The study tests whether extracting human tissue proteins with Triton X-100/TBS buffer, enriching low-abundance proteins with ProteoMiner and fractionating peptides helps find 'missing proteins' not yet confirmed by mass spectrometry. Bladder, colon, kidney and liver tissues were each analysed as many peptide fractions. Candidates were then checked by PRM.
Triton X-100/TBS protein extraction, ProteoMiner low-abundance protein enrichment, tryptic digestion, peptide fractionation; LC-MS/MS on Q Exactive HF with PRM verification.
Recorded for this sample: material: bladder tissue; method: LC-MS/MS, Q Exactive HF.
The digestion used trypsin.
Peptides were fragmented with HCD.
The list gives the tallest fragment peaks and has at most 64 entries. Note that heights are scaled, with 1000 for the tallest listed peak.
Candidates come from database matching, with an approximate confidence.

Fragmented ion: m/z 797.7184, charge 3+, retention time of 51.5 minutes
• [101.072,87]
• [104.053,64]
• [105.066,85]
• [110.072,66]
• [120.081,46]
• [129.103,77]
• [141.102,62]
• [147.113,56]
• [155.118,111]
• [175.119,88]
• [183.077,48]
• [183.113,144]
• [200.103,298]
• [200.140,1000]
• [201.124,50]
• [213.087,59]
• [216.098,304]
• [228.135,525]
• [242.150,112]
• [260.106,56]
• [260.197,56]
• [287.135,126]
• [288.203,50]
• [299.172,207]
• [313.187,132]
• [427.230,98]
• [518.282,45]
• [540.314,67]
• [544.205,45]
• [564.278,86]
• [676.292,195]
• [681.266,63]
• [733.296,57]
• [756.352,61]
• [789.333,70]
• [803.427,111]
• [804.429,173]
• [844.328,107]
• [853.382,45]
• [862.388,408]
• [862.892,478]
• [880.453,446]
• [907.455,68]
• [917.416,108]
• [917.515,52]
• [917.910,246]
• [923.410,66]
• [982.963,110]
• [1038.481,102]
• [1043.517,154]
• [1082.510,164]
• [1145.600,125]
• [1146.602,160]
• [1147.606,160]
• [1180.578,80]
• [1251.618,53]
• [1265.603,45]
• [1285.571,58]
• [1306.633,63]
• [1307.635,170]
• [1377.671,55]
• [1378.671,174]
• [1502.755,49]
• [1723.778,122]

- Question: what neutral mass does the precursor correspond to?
  The expression (m/z − 1.00728) × 3 evaluates to 2390.133 Da.

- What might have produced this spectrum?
  NIAQLQPDMEAHYPGAHEELK (near certain, 99%)

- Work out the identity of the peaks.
  m/z 101.072: imm(Q)
m/z 104.053: imm(M)
m/z 110.072: imm(H)
m/z 129.103: y1-H2O+
m/z 147.113: y1+
m/z 200.103: AQ internal
m/z 200.140: a2+
m/z 213.087: PD internal
m/z 228.135: b2+
m/z 242.150: QL internal
m/z 260.197: y2+
m/z 299.172: b3+
m/z 313.187: IAQ internal
m/z 427.230: b4+
m/z 518.282: y4+
m/z 540.314: b5+
m/z 544.205: PDMEA internal
m/z 681.266: PDMEAH internal
m/z 756.352: b13++
m/z 853.382: y15-H2O++
m/z 862.388: y15++
m/z 862.892: y15++ iso1
m/z 880.453: b8+
m/z 917.416: y16-H2O++
m/z 917.910: y16-NH3++
m/z 982.963: y17++
m/z 1038.481: y18-NH3++
m/z 1043.517: y9+
m/z 1082.510: y19++
m/z 1180.578: y10+
m/z 1251.618: y11+
m/z 1723.778: y15+

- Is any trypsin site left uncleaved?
  No.

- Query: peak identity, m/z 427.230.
  Ion b4+ is the peak at m/z 427.230: the first 4 residues (NIAQ), charge 1+.

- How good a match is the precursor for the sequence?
  Using the theoretical m/z of 797.7181, one obtains an error of +0.4 ppm.

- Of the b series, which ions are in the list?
  b2, b3, b4, b5, b8 and b13.